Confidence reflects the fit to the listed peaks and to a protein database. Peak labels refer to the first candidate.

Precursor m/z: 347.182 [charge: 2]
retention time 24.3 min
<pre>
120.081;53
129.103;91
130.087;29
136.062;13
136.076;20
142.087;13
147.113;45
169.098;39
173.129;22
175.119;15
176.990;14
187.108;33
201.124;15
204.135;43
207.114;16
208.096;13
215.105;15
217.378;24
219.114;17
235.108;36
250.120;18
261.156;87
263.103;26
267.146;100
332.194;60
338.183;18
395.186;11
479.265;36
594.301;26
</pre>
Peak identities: 147.11 is y1 +K, 204.14 is y2 +G, 261.16 is y3 +G, 332.19 is y4 +A, 479.27 is y5 +F, 215.11 is b2 +VD, 129.10 is y1-18, 130.09 is y1-17, 187.11 is a2, 219.11 is internal-FA, 235.11 is internal-DF-28, 263.10 is internal-DF, 120.08 is F immonium
Match: VDFAGGK
Confidence in the match: 99%
Not ruled out: -
Mods: none
Calculated monoisotopic mass: 692.3493 Da
Backbone bonds with an ion: 5 of 6
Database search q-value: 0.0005
Neutral mass: 692.349 Da

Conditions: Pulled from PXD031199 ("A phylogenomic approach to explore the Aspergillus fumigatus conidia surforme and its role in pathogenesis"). The sample: material: conidial surface peptides (trypsin shaving); medium: potato dextrose agar. Proteins were subjected to digestion with trypsin. What were the spectra measured on? Q Exactive HF.